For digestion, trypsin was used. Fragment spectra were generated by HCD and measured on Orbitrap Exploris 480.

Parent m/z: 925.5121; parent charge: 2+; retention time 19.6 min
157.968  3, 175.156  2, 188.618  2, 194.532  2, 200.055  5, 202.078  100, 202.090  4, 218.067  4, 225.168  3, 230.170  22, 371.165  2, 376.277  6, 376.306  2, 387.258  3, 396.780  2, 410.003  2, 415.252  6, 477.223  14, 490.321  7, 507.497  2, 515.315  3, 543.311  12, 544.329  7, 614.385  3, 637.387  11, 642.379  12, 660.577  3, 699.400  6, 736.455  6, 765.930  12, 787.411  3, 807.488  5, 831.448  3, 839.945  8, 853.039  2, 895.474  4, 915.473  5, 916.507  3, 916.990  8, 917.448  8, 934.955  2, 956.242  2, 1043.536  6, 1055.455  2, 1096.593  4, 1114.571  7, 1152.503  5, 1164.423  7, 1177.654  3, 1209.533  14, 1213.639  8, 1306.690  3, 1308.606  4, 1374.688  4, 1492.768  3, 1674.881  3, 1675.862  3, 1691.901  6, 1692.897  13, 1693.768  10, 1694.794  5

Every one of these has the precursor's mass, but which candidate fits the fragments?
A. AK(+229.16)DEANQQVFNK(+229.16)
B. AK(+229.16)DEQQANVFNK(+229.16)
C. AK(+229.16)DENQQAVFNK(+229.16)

Final answer: C, AK(+229.16)DENQQAVFNK(+229.16).

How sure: 99%
Assigned peaks:
whole tag 230.17
int(NQQ) 371.17
y1+ 376.28
y2+ 490.32
b3+ 544.33
y3+ 637.39
y4+ 736.46
b5+ 787.41
y5+ 807.49
b6+ 915.47
precursor-H2O++ 916.51
precursor-NH3++ 916.99
b7+ 1043.54
b8+ 1114.57
y8+ 1177.65
b9+ 1213.64
y9+ 1306.69